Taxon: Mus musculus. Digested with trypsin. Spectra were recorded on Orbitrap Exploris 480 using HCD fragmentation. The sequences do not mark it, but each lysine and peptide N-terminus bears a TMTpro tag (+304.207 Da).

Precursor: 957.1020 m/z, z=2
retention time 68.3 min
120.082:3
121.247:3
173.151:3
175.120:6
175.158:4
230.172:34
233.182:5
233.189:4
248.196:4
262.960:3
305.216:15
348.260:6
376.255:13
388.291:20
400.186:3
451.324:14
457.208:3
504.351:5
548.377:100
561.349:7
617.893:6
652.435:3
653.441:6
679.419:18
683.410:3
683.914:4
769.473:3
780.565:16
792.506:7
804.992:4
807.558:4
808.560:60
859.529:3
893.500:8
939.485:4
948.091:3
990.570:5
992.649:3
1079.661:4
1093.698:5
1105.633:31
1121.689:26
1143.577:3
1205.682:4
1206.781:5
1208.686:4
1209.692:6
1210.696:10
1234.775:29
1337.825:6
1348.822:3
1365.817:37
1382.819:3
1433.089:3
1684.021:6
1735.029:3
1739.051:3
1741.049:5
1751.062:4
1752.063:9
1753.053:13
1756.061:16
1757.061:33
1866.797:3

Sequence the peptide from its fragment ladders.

For precursor m/z 957.1020 and charge 2+: neutral mass 1912.189 Da.

Reading the y ions from the C-terminus, with water plus a proton (19.018) as the start:
y1 451.324: +432.306 = K(+304.21)
y2 548.377: +97.053 = P
y3 679.419: +131.042 = M
y4 792.506: +113.087 = L/I
y? 1105.633: +313.127 = a gap (residues unknown)
MH+ minus the last y ion: 807.56 = a gap, perhaps A + K(+304.21), after taking off the terminal +304.21

The b-ion series, read from the N-terminus, with a start of 1.007 (one proton):
b1 376.255: +375.248 = A with the terminal +304.21
b2 808.560: +432.305 = K(+304.21)
b4 992.649: +184.089 = a gap, perhaps P + S
b5 1121.689: +129.040 = E
b6 1234.775: +113.086 = L/I
b7 1365.817: +131.042 = M
MH+ - H2O - last b ion: 529.37 = a gap, perhaps K(+304.21) + P

The steps fix AK<gap 184.089>ELMPK, where a mass stands for residues that they leave open. Read L as L or I.

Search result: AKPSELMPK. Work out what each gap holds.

184.089 = PS (calculated 184.085)
Whole peptide: calculated 1912.164 Da, measured 1912.189.

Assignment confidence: 98%
Peaks accounted for: y1 +K 451.324, y2 +P 548.377, y3 +M 679.419, y4 +L 792.506, y7 +PSE 1105.633, y8(2+) +K 769.473, b1 +A 376.255, b2 +K 808.560, b4 +PS 992.649, b5 +E 1121.689, b5(2+) 561.349, b6 +L 1234.775, b6(2+) 617.893, b7 +M 1365.817, b7(2+) 683.410, y6-H2O 990.570, a1 348.260, a2 780.565, a5 1093.698, a6 1206.781, a7 1337.825, precursor-H2O(2+) 948.091, tag ion 305.216, b7(2+) 13C 683.914